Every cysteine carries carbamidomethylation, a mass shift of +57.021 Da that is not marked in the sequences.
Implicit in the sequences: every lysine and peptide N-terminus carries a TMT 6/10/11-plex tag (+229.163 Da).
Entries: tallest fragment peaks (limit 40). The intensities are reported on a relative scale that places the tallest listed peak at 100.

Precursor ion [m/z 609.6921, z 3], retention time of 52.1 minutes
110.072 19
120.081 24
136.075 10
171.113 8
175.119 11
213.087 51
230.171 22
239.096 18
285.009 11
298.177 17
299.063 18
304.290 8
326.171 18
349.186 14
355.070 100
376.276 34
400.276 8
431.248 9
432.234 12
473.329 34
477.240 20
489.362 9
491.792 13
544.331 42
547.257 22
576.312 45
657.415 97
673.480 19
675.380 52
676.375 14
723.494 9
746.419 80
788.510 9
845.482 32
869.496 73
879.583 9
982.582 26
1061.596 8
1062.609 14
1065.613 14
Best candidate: NSLLPDIVAVVQSSR [0.99]
Formula: C77[13C]4H140N21[15N]O25
Monoisotopic mass: 1826.0465 Da
Precursor error: +4.4 ppm
Matched intensity: 57%
Precursor neutral mass: 1826.054 Da
Fragment matches: 171.113 = VA internal, 175.119 = y(1), 213.087 = PD internal, 230.171 = tag ion, 326.171 = LPD internal, 349.186 = y(3), 431.248 = b(2), 477.240 = y(4), 544.331 = b(3), 576.312 = y(5), 657.415 = b(4), 675.380 = y(6), 746.419 = y(7), 845.482 = y(8), 869.496 = b(6), 982.582 = b(7)

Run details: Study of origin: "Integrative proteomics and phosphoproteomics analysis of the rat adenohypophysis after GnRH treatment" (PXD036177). The sample analysed here came from Rattus norvegicus. The sample: material: adenohypophysis; multiplexed conditions: negative control and GnRH (gonadorelin) treated. Digestion enzyme: trypsin. Spectra from Q Exactive HF, fragmentation method HCD.